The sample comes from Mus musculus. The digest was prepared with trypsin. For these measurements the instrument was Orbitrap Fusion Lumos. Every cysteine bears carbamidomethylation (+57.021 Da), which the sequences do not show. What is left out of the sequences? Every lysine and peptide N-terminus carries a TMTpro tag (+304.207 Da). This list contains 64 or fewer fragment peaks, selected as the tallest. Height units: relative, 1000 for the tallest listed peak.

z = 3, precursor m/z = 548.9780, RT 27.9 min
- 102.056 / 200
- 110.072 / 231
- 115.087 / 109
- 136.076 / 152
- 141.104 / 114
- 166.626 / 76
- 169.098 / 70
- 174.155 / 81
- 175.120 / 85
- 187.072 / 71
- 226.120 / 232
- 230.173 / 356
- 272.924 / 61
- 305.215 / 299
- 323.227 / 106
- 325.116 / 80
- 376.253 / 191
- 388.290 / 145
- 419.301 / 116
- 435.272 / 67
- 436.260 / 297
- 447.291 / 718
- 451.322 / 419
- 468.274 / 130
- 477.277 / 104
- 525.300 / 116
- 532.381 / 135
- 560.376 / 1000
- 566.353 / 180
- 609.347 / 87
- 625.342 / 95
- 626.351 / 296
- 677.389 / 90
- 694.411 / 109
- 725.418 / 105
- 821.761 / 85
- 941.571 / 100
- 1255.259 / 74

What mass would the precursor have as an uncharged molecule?
1643.912 Da; that is (m/z − 1.00728) times 3.

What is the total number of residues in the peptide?
Number of residues: 9.

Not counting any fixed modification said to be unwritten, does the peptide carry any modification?
No, nothing to report.

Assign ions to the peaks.
451.32  y1
566.35  y2
694.41  y3
468.27  b1
525.30  b2
626.35  b3
725.42  b4
677.39  y3-NH3
102.06  E immonium
136.08  Y immonium
305.22  whole tag

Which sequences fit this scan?
YGTVEPQDK (99%)

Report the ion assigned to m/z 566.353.
The signal at m/z 566.353 is annotated y2: the last 2 residues (DK), charge 1+.

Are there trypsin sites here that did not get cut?
No, none.

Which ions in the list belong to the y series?
y1, y2 and y3.

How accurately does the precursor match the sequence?
Calculated m/z: 548.9745; error: +6.4 ppm.